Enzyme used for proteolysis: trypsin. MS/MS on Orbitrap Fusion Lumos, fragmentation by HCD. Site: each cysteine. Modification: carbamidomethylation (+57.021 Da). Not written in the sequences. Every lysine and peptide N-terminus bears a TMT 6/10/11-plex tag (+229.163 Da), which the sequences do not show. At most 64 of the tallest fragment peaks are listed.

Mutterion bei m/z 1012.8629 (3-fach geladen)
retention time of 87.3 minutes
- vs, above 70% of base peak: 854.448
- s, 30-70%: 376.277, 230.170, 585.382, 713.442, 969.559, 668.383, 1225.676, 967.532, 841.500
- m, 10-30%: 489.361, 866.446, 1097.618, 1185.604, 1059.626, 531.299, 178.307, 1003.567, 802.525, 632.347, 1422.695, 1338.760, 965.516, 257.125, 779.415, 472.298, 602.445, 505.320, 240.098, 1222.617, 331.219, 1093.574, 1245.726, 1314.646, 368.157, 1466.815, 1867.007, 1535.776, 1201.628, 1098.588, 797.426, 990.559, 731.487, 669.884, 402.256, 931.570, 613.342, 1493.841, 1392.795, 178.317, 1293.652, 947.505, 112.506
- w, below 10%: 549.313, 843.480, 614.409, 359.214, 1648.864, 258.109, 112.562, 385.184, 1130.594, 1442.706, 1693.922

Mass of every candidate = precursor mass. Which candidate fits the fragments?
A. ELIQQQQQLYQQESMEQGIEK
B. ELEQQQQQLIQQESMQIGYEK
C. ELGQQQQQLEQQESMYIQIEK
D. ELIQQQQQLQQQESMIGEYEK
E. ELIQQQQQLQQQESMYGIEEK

D, i.e. ELIQQQQQLQQQESMIGEYEK. Matches (b and y ions) = 12 for A, 5 for B, 4 for C, 19 for D and 17 for E.

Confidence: 0.99
Labelled peaks:
854.448 → y5
376.277 → y1
230.170 → whole tag
585.382 → b3
713.442 → b4
969.559 → b6
668.383 → y3
1225.676 → b8
967.532 → y6
841.500 → b5
1097.618 → b7
1185.604 → y8
1338.760 → b9
257.125 → QQ internal
779.415 → y4-H2O
472.298 → b2
505.320 → y2
240.098 → QE-H2O internal
331.219 → a1
1314.646 → y9
1466.815 → b10
797.426 → y4
359.214 → b1
258.109 → QE internal
385.184 → QQQ internal
1442.706 → y10
Probably co-isolated: TAETFSVQEAEILK [z=2] - b2 402.256, y2 489.361, b3 531.299, y3 602.445, b4 632.347, y4 731.487, y5 802.525, b6 866.446, y6 931.570, b7 965.516, y7 1059.626, b8 1093.574, b9 1222.617, y9 1245.726, b10 1293.652, y10 1392.795, b11 1422.695, y11 1493.841, b12 1535.776, b13 1648.864, y13 1693.922